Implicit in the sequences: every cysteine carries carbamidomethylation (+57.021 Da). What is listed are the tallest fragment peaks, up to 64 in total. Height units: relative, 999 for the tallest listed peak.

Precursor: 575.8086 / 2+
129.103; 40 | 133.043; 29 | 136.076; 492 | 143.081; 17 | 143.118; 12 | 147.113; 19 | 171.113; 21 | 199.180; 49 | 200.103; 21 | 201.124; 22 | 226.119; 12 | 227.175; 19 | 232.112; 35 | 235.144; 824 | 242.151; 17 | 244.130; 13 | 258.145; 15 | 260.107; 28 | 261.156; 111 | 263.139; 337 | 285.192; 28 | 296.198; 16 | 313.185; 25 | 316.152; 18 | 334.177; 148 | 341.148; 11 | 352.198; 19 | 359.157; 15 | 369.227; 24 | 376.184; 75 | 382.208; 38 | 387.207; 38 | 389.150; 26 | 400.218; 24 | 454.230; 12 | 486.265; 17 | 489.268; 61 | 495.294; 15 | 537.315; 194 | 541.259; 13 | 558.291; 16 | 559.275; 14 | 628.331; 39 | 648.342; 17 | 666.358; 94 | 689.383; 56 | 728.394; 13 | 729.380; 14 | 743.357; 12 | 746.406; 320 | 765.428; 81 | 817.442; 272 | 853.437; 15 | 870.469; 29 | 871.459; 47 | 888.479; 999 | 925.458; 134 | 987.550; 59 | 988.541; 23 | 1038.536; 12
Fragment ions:
  129.103 y1-H2O
  136.076 imm(Y)
  143.081 int. AA
  143.118 int. VA-CO
  147.113 y1
  171.113 int. VA
  200.103 int. AAG
  201.124 int. LS
  235.144 a2
  242.151 int. VAA
  244.130 y2-NH3
  258.145 int. GLS
  261.156 y2
  263.139 b2
  313.185 int. AAGL
  316.152 int. SLD
  334.177 b3
  359.157 y3-NH3
  376.184 y3
  387.207 b4-H2O
  400.218 y8-H2O++
  489.268 y4
  558.291 y5-H2O
  559.275 y5-NH3
  689.383 y6
  728.394 y7-H2O
  729.380 y7-NH3
  746.406 y7
  817.442 y8
  870.469 y9-H2O
  871.459 y9-NH3
  888.479 y9
  987.550 y10
Best candidate: YVAAGLSLDNK 99%
Modified residues: none | Elemental formula: C51H83N13O17 | Monoisotopic mass: 1149.6030 Da | Bond coverage: 9 of 10 | Protein: Ferric-chelate reductase 1 homolog (LOC113495714, A0A7E5VQ45) | Residues the ladder does not order: L6-S7

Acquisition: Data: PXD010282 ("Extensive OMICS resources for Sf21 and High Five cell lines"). Organisms in this study: Spodoptera frugiperda and Trichoplusia ni. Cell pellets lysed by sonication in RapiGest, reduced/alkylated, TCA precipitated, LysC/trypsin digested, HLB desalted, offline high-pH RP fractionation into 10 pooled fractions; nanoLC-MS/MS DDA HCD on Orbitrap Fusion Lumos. The sample: strain: High Five; material: cells; extract: tryptic peptides, high pH reversed-phase prefractionated; method: MaxQuant Andromeda peak list, HCD FTMS. Proteins were cut into peptides with trypsin. The software merged each recognised isotope cluster into one peak at charge 1.